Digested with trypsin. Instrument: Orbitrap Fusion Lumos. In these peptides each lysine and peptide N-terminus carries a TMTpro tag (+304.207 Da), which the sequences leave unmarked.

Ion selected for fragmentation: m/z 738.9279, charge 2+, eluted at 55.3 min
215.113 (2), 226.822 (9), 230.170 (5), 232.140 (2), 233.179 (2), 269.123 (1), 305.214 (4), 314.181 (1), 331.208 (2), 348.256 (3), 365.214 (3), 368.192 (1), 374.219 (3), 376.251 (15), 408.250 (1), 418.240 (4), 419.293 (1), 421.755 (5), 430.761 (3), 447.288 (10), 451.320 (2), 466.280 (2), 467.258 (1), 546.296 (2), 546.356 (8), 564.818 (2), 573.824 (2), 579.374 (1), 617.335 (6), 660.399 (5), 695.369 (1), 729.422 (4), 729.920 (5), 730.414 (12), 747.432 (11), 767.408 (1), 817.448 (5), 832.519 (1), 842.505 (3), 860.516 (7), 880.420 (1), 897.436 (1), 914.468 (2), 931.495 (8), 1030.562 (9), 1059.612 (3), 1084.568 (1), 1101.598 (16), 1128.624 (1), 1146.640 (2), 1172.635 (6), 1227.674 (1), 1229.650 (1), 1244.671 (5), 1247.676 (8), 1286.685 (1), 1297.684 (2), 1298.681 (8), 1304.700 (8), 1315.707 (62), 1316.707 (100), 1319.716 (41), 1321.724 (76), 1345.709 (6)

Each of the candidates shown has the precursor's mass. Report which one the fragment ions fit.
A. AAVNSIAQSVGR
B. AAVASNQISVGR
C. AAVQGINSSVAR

A, which is AAVNSIAQSVGR. Totals of matched b and y ions: 18 for A, 11 for B and 6 for C.

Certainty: 0.99
Assigned peaks:
215.113 y2-NH3
232.140 y2
305.214 cleaved tag
314.181 y3-NH3
331.208 y3
348.256 a1
376.251 b1
418.240 y4
419.293 a2
447.288 b2
546.296 y5
546.356 b3
617.335 y6
660.399 b4
729.422 b5-H2O
729.920 parent-H2O 2+
730.414 y7
747.432 b5
817.448 y8
832.519 a6
842.505 b6-H2O
860.516 b6
914.468 y9-NH3
931.495 y9
1030.562 y10
1059.612 b8
1084.568 y11-NH3
1101.598 y11
1128.624 b9-H2O
1146.640 b9